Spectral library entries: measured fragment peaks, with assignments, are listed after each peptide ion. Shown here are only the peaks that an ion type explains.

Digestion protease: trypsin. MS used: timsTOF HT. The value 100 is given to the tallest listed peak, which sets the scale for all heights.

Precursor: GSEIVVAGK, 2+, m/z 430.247
72.0802 11 <immonium V>
84.0437 21 <immonium E-H2O>
204.1319 81 <y2>
215.1383 30 <internal EI-CO>
243.1346 16 <internal EI>
256.0921 34 <b3-H2O>
274.1006 22 <b3>
275.1707 100 <y3>
374.2385 45 <y4>
473.3098 18 <y5>
Reliability: 99%

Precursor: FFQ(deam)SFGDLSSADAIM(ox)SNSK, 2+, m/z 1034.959
120.0809 3 <immonium F>
201.1231 3 <internal LS>
207.1113 11 <internal SF-CO>
234.1430 10 <y2>
235.0752 4 <internal M(ox)S>
235.1072 6 <internal SF>
249.1228 6 <internal FQ(deam)-CO>
258.1080 11 <internal ADA>
267.1479 100 <a2>
277.1161 17 <internal FQ(deam)>
286.1382 22 <internal GDL>
295.1426 59 <b2>
320.1232 18 <internal FGD>
331.1589 5 <y3-NH3>
348.1824 10 <y3>
371.1907 7 <internal ADAI>
396.1900 5 <a3>
407.1530 12 <b3-NH3>
418.1931 4 <y4-NH3>
424.1849 19 <b3>
433.2027 3 <internal FGDL>
435.2168 22 <y4>
447.1874 3 <internal DAIM(ox)>
483.2196 2 <a4>
493.2033 10 <b4-H2O>
511.2210 9 <b4>
520.2369 4 <y10 2+>
565.2291 2 <y5-NH3>
582.2501 23 <y5>
695.3317 4 <y6>
702.3738 4 <y7-CH4SO>
766.3713 6 <y7>
881.3939 2 <y8>
952.4287 2 <y9>
Reliability: 99%